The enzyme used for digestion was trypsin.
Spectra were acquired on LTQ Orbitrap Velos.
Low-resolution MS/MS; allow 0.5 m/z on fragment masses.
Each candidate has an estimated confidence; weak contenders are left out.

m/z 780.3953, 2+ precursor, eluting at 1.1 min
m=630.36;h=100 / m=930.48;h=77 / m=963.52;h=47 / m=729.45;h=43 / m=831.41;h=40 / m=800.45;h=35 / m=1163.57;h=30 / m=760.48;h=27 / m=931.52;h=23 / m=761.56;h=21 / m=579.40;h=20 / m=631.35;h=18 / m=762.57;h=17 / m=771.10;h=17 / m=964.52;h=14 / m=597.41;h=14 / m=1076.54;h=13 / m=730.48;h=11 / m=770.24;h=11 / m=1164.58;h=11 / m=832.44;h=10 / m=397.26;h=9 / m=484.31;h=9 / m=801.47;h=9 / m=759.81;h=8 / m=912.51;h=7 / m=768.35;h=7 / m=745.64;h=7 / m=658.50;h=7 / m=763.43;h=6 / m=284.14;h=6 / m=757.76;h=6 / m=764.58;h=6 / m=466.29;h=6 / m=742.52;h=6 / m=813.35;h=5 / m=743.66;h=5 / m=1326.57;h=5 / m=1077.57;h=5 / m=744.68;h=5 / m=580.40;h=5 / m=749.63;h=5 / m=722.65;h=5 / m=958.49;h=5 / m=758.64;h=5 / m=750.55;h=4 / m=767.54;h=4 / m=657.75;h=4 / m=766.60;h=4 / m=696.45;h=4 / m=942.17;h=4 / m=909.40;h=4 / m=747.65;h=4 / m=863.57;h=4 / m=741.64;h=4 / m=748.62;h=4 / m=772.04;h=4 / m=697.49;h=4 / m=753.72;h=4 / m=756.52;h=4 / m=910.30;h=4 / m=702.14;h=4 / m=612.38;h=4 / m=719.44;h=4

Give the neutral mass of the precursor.
The expression (m/z − 1.00728) × 2 evaluates to 1558.776 Da.

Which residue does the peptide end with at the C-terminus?
Lysine, written K.

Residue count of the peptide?
The peptide is 15 residues long.

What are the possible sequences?
DPALSLYAVPDGDVK
How sure: 99%

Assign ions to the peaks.
ion	m/z
y6	630.36
y7	729.45
y8	800.45
y9	963.52
y10	1076.54
y11	1163.57
b3	284.14
b4	397.26
b5	484.31
b6	597.41
b7	760.48
b8	831.41
b9	930.48
y6-H2O	612.38
b5-H2O	466.29
b6-H2O	579.40
b7-H2O	742.52
b9-H2O	912.51
b6-H2O+i	580.40
y6+i	631.35
y7+i	730.48
y8+i	801.47
b8+i	832.44
b9+i	931.52
y9+i	964.52
y10+i	1077.57
y11+i	1164.58